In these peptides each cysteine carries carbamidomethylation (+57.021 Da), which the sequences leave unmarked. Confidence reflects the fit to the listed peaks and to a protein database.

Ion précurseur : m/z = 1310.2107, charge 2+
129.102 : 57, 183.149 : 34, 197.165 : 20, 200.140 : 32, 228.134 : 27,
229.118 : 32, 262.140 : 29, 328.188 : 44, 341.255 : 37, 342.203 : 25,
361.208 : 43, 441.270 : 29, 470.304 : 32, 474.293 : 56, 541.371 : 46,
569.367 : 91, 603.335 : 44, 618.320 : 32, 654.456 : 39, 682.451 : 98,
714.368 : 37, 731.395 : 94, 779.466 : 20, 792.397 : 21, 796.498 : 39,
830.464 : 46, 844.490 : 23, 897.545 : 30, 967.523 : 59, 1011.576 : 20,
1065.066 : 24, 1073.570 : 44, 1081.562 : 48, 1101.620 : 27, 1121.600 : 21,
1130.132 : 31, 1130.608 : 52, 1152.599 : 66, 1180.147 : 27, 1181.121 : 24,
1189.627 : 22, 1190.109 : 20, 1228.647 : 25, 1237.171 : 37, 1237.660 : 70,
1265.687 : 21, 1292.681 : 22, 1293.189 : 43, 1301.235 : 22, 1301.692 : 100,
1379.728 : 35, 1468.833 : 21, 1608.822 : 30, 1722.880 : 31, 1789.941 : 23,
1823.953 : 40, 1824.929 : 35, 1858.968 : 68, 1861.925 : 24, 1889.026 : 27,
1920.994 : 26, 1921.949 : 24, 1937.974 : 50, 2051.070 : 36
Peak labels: 262.140 is y2 +DK, 361.208 is y3 +V, 474.293 is y4 +I, 603.335 is y5 +E, 731.395 is y6 +Q, 830.464 is y7 +V, 967.523 is y8 +H, 1081.562 is y9 +N, 1152.599 is y10 +A, 1265.687 is y11 +L, 1379.728 is y12 +N, 1608.822 is y14 +TQ, 1722.880 is y15 +N, 1937.974 is y17 +NT, 2051.070 is y18 +L, 1189.627 is y21++ +VEV, 341.255 is b3 +KIV, 470.304 is b4 +E, 569.367 is b5 +V, 682.451 is b6 +L, 796.498 is b7 +N, 897.545 is b8 +T, 1011.576 is b9 +N, 1789.941 is b16, 1889.026 is b17 +V, 1073.570 is b19++ +QE, 1237.171 is b22++ +IVD, 129.102 is y1-H2O, 714.368 is y6-NH3, 1181.121 is y21-NH3++, 1237.660 is y22-NH3++, 779.466 is b7-NH3, 1065.066 is b19-NH3++, 1121.600 is b20-NH3++, 1228.647 is b22-NH3++, 541.371 is a5, 654.456 is a6, 1301.692 is precursor-NH3++, 200.140 is int(LN-CO), 228.134 is int(LN), 229.118 is int(VE), 328.188 is int(VEV), 342.203 is int(IVE), 441.270 is int(IVEV)
Call: KIVEVLNTNTQNLANHVQEIVDK
Est. probability: 0.99
Close rivals: none found
PTMs: none; Elemental formula: C113H191N33O38; Theoretical neutral mass: 2618.4028 Da; Explained intensity: 75%

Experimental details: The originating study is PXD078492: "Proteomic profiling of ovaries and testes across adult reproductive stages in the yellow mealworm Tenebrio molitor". The sample originates from Tenebrio molitor. Sample conditions: material: ovary; time: 1 days post-eclosion. The proteins were cleaved with trypsin. Spectra were acquired by HCD fragmentation; the instrument was Q Exactive HF.